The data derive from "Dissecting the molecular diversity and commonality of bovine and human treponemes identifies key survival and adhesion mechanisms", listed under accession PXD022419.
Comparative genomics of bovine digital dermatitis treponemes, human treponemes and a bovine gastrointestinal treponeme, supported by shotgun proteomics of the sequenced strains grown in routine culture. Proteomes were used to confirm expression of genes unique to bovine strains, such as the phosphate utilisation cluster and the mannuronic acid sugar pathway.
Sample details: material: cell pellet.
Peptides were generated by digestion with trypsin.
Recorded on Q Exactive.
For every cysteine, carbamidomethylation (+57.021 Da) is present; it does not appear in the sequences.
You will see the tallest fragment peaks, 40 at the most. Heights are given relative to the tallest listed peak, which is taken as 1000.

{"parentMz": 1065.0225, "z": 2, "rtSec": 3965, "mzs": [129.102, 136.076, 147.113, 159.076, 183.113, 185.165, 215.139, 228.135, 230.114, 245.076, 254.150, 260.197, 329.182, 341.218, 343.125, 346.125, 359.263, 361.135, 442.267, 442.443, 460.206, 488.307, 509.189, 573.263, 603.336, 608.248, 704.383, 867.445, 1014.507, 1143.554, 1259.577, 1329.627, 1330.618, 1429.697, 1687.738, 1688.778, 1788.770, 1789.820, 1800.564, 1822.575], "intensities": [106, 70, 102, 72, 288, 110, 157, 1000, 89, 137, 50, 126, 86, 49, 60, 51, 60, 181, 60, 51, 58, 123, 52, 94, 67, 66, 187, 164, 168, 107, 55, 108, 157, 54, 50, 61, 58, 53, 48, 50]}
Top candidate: GAVITGSDVADEFYTDEVLK (confidence 0.99)
Mods: none | Monoisotopic mass: 2128.0212 Da | Share of listed intensity explained: 67% | Cleavages seen: 13 of 19 | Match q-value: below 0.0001 | Observed mass: 2128.030 Da | Stretches of unproven order: G1-V3, G6-V9, A10-D11
Peak labels:
y1-H2O: 129.102
Imm-Y: 136.076
y1: 147.113
internal TG: 159.076
internal IT: 215.139
b3: 228.135
internal DE: 245.076
y2: 260.197
b4: 341.218
internal TDE: 346.125
y3: 359.263
internal TGSD: 361.135
b5: 442.267
y4: 488.307
internal YTDE: 509.189
y5: 603.336
y6: 704.383
y7: 867.445
y8: 1014.507
y9: 1143.554
y11: 1329.627